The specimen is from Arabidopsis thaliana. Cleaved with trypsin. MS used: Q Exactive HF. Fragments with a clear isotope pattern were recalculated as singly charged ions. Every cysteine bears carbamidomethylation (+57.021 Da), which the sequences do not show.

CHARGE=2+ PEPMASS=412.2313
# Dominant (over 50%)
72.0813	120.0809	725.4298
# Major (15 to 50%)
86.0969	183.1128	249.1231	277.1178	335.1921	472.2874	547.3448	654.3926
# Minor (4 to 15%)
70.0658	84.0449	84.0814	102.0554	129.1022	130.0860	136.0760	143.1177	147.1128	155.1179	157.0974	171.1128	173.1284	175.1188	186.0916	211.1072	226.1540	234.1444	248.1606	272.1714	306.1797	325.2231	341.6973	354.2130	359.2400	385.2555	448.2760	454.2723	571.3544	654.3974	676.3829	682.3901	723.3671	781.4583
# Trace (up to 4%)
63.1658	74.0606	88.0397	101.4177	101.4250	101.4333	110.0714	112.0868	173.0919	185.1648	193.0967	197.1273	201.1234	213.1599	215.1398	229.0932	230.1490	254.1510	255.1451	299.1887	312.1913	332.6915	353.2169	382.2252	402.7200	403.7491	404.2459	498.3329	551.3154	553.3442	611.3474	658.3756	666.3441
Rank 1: FEVLSTK
ID confidence: very high, 99%
Modifications: none | Molecular formula: C38H62N8O12 | Calculated monoisotopic mass: 822.4487 Da | Error: -0.8 ppm | Bonds covered: 6 of 6 | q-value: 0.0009 | Protein match: Protein SGT1 homolog B (SGT1B, Q9SUT5) | Protein positions: 223-229 | Measured neutral mass: 822.448 Da | Stretches of unproven order: none
Peaks accounted for: 147.1128 [y1 +K], 248.1606 [y2 +T], 335.1921 [y3 +S], 448.2760 [y4 +L], 547.3448 [y5 +V], 676.3829 [y6 +E], 277.1178 [b2 +FE], 129.1022 [y1-H2O], 130.0860 [y1-NH3], 230.1490 [y2-H2O], 658.3756 [y6-H2O], 249.1231 [a2], 173.1284 [LS-CO internal], 183.1128 [LS-H2O internal], 185.1648 [VL-CO internal], 201.1234 [LS internal], 213.1599 [VL internal], 72.0813 [imm(V)], 74.0606 [imm(T)], 84.0449 [imm(E-H2O)], 84.0814 [imm(K-NH3)], 86.0969 [imm(L/I)], 102.0554 [imm(E)], 120.0809 [imm(F)]